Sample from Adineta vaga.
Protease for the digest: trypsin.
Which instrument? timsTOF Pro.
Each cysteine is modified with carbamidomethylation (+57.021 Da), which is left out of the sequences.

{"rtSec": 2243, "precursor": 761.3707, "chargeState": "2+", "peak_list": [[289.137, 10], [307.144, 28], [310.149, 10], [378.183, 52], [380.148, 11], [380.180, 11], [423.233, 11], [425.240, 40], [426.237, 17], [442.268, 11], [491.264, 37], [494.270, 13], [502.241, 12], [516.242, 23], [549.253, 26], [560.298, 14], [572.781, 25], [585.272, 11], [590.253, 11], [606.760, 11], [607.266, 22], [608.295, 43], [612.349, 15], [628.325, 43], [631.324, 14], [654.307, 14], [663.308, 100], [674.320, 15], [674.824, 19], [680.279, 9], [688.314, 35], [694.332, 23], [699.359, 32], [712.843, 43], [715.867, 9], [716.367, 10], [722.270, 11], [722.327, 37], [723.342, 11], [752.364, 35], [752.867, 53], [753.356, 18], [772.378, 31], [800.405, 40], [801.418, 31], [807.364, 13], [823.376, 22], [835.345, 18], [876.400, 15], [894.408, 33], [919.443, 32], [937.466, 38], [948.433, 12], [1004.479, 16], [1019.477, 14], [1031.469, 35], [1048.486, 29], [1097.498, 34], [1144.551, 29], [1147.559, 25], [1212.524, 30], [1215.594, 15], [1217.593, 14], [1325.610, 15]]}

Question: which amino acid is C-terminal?
K, lysine.

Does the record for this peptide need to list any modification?
No, there is none to report.

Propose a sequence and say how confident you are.
PVLDCHTAHIACK, probability 99%

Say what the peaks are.
307.14 -> y2, 378.18 -> y3, 491.26 -> y4, 628.33 -> y5, 699.36 -> y6, 800.41 -> y7, 937.47 -> y8, 1097.50 -> y9, 549.25 -> y9 2+, 1212.52 -> y10, 606.76 -> y10 2+, 1325.61 -> y11, 663.31 -> y11 2+, 712.84 -> y12 2+, 425.24 -> b4, 585.27 -> b5, 722.33 -> b6, 823.38 -> b7, 894.41 -> b8, 1031.47 -> b9, 516.24 -> b9 2+, 1144.55 -> b10, 572.78 -> b10 2+, 1215.59 -> b11, 608.30 -> b11 2+, 688.31 -> b12 2+, 654.31 -> y11-H2O 2+, 876.40 -> b8-H2O, 694.33 -> a6, 752.36 -> p-H2O 2+, 310.15 -> HTA internal, 423.23 -> TAHI internal, 752.87 -> p-H2O 2+ 13C

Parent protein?
Tr-type G domain-containing protein (XAT740_LOCUS4815, A0A813VIK8, Adineta ricciae), residues 370 to 382; number of other genes with the same peptide: 39.

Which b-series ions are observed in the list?
b4, b5, b6, b7, b8, b9, b10, b11 and b12.